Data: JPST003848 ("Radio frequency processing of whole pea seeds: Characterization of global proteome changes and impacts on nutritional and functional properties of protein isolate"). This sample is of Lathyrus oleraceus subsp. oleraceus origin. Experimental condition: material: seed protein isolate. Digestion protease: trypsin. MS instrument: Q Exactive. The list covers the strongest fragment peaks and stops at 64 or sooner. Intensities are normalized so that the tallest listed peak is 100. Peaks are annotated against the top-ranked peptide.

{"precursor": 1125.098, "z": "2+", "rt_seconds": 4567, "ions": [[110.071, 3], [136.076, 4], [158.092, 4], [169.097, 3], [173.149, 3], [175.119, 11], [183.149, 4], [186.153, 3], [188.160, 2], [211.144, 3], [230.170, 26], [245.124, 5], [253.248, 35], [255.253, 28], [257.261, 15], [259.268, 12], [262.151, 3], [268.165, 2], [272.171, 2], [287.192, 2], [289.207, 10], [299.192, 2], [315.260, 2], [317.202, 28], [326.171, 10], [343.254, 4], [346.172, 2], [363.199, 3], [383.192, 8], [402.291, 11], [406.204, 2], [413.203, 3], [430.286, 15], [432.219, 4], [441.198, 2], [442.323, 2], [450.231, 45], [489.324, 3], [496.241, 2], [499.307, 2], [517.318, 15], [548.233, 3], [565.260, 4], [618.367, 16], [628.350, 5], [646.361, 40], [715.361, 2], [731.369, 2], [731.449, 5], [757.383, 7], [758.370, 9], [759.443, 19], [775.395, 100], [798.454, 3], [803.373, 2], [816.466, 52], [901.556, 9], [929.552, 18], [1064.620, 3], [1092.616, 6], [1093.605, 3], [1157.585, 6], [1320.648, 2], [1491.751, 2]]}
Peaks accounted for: y1 at 175.12 | y2 at 262.15 | y3 at 363.20 | y4 at 450.23 | y5 at 565.26 | y7 at 775.40 | y11 at 1157.59 | y12 at 1320.65 | b1 at 317.20 | b2 at 430.29 | b3 at 517.32 | b4 at 646.36 | b5 at 759.44 | b6 at 816.47 | b7 at 929.55 | b8 at 1092.62 | y1-17 at 158.09 | y2-17 at 245.12 | y3-17 at 346.17 | y4-18 at 432.22 | y5-17 at 548.23 | y7-18 at 757.38 | y7-17 at 758.37 | b3-18 at 499.31 | b4-18 at 628.35 | b6-18 at 798.45 | a1 at 289.21 | a2 at 402.29 | a3 at 489.32 | a4 at 618.37 | a5 at 731.45 | a7 at 901.56 | a8 at 1064.62 | internal PA at 169.10 | internal PL-28 at 183.15 | internal PL at 211.14 | internal PAV at 268.17 | internal DPL at 326.17 | internal PAVD at 383.19 | internal PLDS at 413.20 | internal DPLD at 441.20 | imm. Y at 136.08 | tag ion at 230.17
Suggested sequence: [TMT6plex]-SISELGIYPAVDPLDSTSR, high
Chemical formula: C96[13C]4H162N23[15N]O34
Calculated mass: 2248.1790 Da
Matched intensity: 81%
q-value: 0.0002
From protein: ATP synthase subunit beta (KIW84_065960, A0A9D4WEE2)
Protein's organism: Pisum sativum
Observed mass: 2248.181 Da